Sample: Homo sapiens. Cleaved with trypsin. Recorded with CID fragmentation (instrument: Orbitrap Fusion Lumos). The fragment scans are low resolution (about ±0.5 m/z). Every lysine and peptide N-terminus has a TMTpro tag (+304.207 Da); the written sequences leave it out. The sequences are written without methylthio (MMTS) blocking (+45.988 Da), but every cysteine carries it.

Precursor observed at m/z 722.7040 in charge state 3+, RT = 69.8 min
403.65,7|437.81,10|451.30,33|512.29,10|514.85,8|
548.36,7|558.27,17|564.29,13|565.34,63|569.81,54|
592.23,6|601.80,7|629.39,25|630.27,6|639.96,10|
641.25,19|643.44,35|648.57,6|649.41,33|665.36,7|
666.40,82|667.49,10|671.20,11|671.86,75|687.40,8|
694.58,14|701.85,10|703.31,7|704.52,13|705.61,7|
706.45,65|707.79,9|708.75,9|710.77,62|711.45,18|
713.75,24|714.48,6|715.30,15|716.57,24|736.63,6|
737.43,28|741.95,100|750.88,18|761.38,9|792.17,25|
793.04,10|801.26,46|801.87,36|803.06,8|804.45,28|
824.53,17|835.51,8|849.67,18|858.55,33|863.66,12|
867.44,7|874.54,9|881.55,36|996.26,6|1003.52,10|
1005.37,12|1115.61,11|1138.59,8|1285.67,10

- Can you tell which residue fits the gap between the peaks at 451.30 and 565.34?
  The gap equals 114.04 and corresponds to asparagine (N), which has a residue mass of 114.04.

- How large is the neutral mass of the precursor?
  2165.090 Da, i.e. (m/z − 1.00728) × 3.

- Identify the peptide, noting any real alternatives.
  GHYVLCDFGSATNK (confidence 99%)

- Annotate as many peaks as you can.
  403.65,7 ?|437.81,10 b(5)^2+|451.30,33 y(1)|512.29,10 b(6)^2+|514.85,8 y(7)^2+|
548.36,7 y(2)-NH3|558.27,17 ?|564.29,13 ?|565.34,63 y(2)|569.81,54 b(7)^2+|
592.23,6 ?|601.80,7 ?|629.39,25 ?|630.27,6 ?|639.96,10 ?|
641.25,19 ?|643.44,35 b(8)^2+|648.57,6 ?|649.41,33 y(3)-NH3|665.36,7 ?|
666.40,82 y(3)|667.49,10 y(3) 13C|671.20,11 ?|671.86,75 b(9)^2+|687.40,8 ?|
694.58,14 ?|701.85,10 ?|703.31,7 y(10)^2+|704.52,13 ?|705.61,7 ?|
706.45,65 b(10)-H2O^2+|707.79,9 ?|708.75,9 ?|710.77,62 ?|711.45,18 ?|
713.75,24 ?|714.48,6 ?|715.30,15 b(10)^2+|716.57,24 ?|736.63,6 ?|
737.43,28 y(4)|741.95,100 b(11)-H2O^2+|750.88,18 b(11)^2+|761.38,9 b(4)|792.17,25 ?|
793.04,10 ?|801.26,46 b(12)^2+|801.87,36 ?|803.06,8 ?|804.45,28 ?|
824.53,17 y(5)|835.51,8 ?|849.67,18 ?|858.55,33 b(13)^2+|863.66,12 ?|
867.44,7 ?|874.54,9 b(5)|881.55,36 y(6)|996.26,6 ?|1003.52,10 ?|
1005.37,12 ?|1115.61,11 ?|1138.59,8 b(7)|1285.67,10 b(8)